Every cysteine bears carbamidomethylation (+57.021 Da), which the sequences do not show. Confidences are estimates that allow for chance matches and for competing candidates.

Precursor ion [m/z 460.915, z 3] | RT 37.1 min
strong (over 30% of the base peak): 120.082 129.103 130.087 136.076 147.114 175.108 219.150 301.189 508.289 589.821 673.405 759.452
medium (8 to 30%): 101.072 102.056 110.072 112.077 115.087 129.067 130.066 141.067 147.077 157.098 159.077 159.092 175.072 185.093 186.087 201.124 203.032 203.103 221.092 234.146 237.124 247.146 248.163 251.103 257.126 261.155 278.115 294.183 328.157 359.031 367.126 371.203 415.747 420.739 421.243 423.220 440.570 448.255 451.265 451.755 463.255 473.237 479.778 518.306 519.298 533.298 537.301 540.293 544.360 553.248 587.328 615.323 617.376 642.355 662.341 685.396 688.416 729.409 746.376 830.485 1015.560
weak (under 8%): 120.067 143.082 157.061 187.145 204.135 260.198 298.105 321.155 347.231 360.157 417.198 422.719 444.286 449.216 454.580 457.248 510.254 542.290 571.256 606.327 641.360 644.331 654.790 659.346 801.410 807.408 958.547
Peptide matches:
1) TTYGGAAAAVRQSK, probability 0.99
Modifications: none; Monoisotopic mass: 1379.7157 Da; Backbone bonds with an ion: 11 of 13
Fragment matches: 147.11 = y1+, 234.15 = y2+, 518.31 = y4+, 617.38 = y5+, 688.42 = y6+, 759.45 = y7+, 830.49 = y8+, 415.75 = y8++, 451.27 = y9++, 958.55 = y10+, 479.78 = y10++, 1015.56 = y11+, 508.29 = y11++, 589.82 = y12++, 203.10 = b2+, 129.10 = y1-H2O+, 130.09 = y1-NH3+, 185.09 = b2-H2O+, 175.11 = a2+, 186.09 = int GGA, 257.13 = int GGAA, 278.12 = int YGG, 101.07 = imm. Q, 136.08 = imm. Y

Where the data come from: Source organism: Homo sapiens. Sample details: method: Q Exactive, LC-MS/MS. The digest was prepared with trypsin. Note that fragmentation was by HCD.